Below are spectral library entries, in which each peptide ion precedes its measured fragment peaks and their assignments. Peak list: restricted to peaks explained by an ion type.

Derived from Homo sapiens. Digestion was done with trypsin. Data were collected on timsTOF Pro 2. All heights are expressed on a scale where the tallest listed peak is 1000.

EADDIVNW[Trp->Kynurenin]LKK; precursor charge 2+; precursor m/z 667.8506
- 388.292:85 = y3
- 413.125:171 = b4-H2O
- 431.142:60 = b4
- 526.216:263 = b5-H2O
- 567.813:177 = y9 2+
- 675.383:194 = y5-NH3
- 692.405:394 = y5
- 757.327:108 = b7
- 791.472:1000 = y6
- 904.557:311 = y7
- 947.410:68 = b8
- 1019.583:253 = y8
- 1060.496:105 = b9
- 1134.606:392 = y9
- 1205.655:97 = y10
- 1334.687:958 = prec
Estimated confidence: fairly confident, 90%

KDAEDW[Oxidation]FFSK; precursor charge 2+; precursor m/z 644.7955
- 381.210:29 = y3
- 528.279:39 = y4
- 559.233:102 = b5
- 635.786:25 = prec-H2O 2+
- 712.345:201 = y5-H2O
- 761.306:83 = b6
- 845.383:61 = y6
- 890.362:64 = b7-H2O
- 908.370:108 = b7
- 1045.457:30 = y8
- 1055.443:65 = b8
- 1142.484:42 = b9
- 1160.492:125 = y9
- 1288.584:1000 = prec
Estimated confidence: fairly confident, 90%

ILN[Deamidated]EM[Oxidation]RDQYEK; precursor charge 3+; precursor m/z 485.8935
- 439.222:55 = y3
- 484.218:24 = y7-H2O 2+
- 549.233:34 = y8-NH3 2+
- 557.743:130 = y8 2+
- 567.276:96 = y4
- 664.294:32 = y5-H2O
- 671.803:574 = y10 2+
- 838.390:36 = y6
- 985.440:147 = y7
- 1211.507:118 = y9-H2O
- 1212.479:39 = y9-NH3
- 1229.497:1000 = y9
- 1278.598:515 = y10-CH4SO
Estimated confidence: confident, 98%